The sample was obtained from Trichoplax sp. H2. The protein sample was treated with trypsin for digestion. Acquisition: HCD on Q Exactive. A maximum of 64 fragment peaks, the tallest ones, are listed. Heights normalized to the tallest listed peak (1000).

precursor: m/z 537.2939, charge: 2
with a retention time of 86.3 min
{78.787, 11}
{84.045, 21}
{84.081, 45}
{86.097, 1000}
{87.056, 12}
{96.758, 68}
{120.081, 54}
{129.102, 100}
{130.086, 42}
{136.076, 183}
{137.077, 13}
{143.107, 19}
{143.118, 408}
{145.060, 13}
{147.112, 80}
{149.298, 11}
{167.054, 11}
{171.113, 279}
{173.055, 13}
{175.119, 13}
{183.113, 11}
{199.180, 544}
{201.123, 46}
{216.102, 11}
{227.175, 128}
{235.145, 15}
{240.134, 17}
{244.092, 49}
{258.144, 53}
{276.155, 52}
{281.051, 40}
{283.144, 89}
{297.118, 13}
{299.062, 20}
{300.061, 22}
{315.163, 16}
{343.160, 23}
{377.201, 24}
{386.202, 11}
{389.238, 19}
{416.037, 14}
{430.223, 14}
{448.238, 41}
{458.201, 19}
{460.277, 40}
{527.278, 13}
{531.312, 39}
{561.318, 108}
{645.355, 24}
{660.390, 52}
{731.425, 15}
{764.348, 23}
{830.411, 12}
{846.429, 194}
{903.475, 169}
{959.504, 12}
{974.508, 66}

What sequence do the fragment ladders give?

Converting the precursor at m/z 537.2939 (2+) to neutral mass gives 1072.573 Da.

The y ions, taken from the C-terminus, build up from water plus a proton (19.018):
y1 147.112: +128.094 = K
y2 276.155: +129.043 = E
y3 377.201: +101.046 = T
y4 448.238: +71.037 = A
y5 561.318: +113.080 = L/I
y6 660.390: +99.072 = V
y7 731.425: +71.035 = A
y9 903.475: +172.050 = a gap, perhaps D + G
y10 974.508: +71.033 = A
From the final y ion to the full peptide (MH+): 99.07 = V

b series from the N-terminal end, starting value H+ (1.007):
b2 171.113: +170.106 = a gap, perhaps A + V, or G + L/I
b4 343.160: +172.047 = a gap, perhaps D + G

These singly charged ions give only part of the sequence: VA{172.047}AVLATEK. L = Leu or Ile.

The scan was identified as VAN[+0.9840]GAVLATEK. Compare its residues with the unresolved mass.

172.047: N[+0.9840]G, 172.048 by calculation
Calculated mass 1072.576 Da; observed 1072.573 Da.

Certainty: almost certain
Fragment annotation:
84.045 → E-18 immonium
84.081 → K-17 immonium
86.097 → L/I immonium
129.102 → y1-18
130.086 → y1-17
143.118 → a2
145.060 → int. N[+0.9840]G-28
147.112 → y1
171.113 → b2
173.055 → int. N[+0.9840]G
244.092 → int. AN[+0.9840]G
258.144 → a3
276.155 → y2
315.163 → a4
343.160 → b4
377.201 → y3
448.238 → y4
561.318 → y5
660.390 → y6
731.425 → y7
903.475 → y9
974.508 → y10